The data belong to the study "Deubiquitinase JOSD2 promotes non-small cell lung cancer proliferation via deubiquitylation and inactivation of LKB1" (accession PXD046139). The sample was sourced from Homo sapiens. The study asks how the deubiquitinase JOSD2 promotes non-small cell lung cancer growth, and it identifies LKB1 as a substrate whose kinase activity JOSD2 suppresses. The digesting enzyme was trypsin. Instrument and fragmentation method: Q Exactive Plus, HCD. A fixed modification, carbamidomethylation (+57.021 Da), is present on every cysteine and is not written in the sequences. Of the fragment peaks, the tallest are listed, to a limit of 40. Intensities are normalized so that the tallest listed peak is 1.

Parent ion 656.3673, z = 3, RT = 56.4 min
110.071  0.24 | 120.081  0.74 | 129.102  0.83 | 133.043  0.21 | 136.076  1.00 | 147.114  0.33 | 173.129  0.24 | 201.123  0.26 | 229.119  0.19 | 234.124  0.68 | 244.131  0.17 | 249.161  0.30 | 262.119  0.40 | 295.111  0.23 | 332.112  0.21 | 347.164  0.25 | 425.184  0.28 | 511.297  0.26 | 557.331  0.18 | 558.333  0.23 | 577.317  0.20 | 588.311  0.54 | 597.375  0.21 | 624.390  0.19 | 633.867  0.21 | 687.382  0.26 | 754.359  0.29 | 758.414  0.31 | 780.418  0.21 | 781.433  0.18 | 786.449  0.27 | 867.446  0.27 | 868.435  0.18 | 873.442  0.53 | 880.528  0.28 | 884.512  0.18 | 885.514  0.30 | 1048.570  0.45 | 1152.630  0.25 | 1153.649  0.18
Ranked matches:
#1 KLNQLPSVTLDAVLQGDR: 90%
Molecular formula: C85H147N25O28; Theoretical neutral mass: 1966.0847 Da; Matched intensity: 19%; Bonds covered: 7 of 17; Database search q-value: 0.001; Protein match: Histone-lysine N-methyltransferase, H3 lysine-36 specific (NSD1, Q96L73); Residues: 1055-1072; Taxon: Homo sapiens; Precursor neutral mass: 1966.080 Da; Order not fixed by the main ion series: K1-L5, P6-V8, T9-L10, L14-Q15, G16-R18
Fragment annotation: y3 at 347.164; y5 at 588.311; b5 at 597.375; y6 at 687.382; y7 at 758.414; y8 at 873.442; b8 at 880.528